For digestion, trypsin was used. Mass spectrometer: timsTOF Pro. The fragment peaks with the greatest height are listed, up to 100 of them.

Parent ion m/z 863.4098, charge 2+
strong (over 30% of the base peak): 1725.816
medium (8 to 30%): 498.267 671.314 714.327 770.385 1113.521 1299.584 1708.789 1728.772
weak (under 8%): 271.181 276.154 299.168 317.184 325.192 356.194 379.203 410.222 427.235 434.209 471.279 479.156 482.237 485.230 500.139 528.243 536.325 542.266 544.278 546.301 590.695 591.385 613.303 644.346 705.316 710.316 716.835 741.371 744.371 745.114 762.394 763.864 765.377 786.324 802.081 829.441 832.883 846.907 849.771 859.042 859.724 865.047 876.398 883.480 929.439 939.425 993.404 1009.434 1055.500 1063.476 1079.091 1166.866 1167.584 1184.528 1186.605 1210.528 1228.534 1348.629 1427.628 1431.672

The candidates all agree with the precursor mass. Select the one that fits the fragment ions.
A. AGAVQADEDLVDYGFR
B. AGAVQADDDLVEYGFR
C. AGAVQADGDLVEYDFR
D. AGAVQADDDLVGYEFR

B = AGAVQADDDLVEYGFR.

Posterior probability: 0.99
Marked peaks: {"299.17": "b4", "356.19": "GAVQ internal", "379.20": "y3", "427.24": "b5", "498.27": "b6", "542.27": "y4", "613.30": "b7", "671.31": "y5", "705.32": "y12-H2O^2", "710.32": "b8-H2O", "714.33": "y12^2", "763.86": "y13^2", "770.39": "y6", "883.48": "y7", "1055.50": "b11", "1113.52": "y9", "1184.53": "b12", "1210.53": "y10-H2O", "1228.53": "y10", "1299.58": "y11", "1427.63": "y12", "1725.82": "precursor"}